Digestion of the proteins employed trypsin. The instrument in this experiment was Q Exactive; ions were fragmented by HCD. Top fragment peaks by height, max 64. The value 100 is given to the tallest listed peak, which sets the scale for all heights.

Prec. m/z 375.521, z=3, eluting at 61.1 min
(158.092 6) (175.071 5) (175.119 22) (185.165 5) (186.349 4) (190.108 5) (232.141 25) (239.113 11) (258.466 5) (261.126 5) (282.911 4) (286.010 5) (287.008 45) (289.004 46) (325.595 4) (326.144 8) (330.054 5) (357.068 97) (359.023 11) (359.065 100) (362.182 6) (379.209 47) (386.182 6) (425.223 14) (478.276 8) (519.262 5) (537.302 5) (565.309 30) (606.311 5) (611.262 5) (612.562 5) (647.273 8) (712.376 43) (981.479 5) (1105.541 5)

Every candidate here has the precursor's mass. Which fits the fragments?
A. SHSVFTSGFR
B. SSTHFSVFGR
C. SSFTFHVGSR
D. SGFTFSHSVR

B: SSTHFSVFGR. Matched b and y ions by option: 4 for A, 11 for B, 3 for C and 2 for D.

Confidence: very strong, 99%
Annotation:
379.209  y3+
712.376  y6+
565.309  y5+
232.141  y2+
175.119  y1+
425.223  y7++
478.276  y4+
326.144  int STH
647.273  b6+
362.182  y3-NH3+
158.092  y1-NH3+
386.182  int THF
190.108  y3++
519.262  y9++
175.071  b2+